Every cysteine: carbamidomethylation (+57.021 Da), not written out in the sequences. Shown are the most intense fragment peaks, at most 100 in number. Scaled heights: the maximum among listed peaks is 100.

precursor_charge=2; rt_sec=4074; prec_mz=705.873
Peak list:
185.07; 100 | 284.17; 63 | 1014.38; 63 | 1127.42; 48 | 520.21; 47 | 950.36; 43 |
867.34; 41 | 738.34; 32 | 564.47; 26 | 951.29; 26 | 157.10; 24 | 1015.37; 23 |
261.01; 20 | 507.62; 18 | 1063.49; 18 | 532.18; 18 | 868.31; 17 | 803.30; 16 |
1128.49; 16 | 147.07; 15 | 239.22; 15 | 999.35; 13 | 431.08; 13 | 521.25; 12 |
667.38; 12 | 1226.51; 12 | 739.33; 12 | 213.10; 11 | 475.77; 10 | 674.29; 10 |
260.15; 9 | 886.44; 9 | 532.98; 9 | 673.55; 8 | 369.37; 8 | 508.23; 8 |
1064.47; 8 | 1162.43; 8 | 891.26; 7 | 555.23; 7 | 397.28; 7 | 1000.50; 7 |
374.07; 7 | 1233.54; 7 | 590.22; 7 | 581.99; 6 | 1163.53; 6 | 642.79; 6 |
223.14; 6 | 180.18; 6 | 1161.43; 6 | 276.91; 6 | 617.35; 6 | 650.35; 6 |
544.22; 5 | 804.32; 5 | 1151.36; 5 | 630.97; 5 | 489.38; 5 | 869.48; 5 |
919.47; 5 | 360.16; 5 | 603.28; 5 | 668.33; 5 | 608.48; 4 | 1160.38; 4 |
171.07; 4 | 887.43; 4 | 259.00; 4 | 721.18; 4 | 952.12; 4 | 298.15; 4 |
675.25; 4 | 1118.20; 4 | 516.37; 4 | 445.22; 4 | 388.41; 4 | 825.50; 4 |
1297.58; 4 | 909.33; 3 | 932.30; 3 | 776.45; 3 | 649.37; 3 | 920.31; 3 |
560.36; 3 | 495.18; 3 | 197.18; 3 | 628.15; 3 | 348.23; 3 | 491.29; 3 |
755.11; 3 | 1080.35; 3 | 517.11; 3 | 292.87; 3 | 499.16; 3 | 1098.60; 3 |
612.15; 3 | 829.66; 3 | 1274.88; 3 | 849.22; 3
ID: IAVLM(ox)EAM(ox)PYIK [99%]
Chemical formula: C64H107N13O18S2; Bond coverage: 10 of 11; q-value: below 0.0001; Organism: Filifactor alocis; Measured neutral mass: 1409.731 Da
Labelled peaks: 147.07 is y1; 260.15 is y2; 520.21 is y4; 667.38 is y5; 738.34 is y6; 867.34 is y7; 1014.38 is y8; 507.62 is y8²⁺; 1127.42 is y9; 564.47 is y9²⁺; 1226.51 is y10; 1297.58 is y11; 185.07 is b2; 284.17 is b3; 397.28 is b4; 544.22 is b5; 650.35 is y5-NH3; 157.10 is a2; 516.37 is a5; 521.25 is y4 M+1; 668.33 is y5 M+1; 739.33 is y6 M+1; 868.31 is y7 M+1; 1015.37 is y8 M+1; 1128.49 is y9 M+1

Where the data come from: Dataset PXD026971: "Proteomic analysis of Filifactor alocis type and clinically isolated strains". The sample originates from Filifactor alocis. Recorded for this sample: material: cells; medium: fastidious anaerobe agar; time: 3 days; extract: tryptic digest (PreOmics iST). Protease for the digest: trypsin. MS/MS on Orbitrap Fusion, fragmentation by HCD. Expect fragment mass errors of up to 0.5 m/z.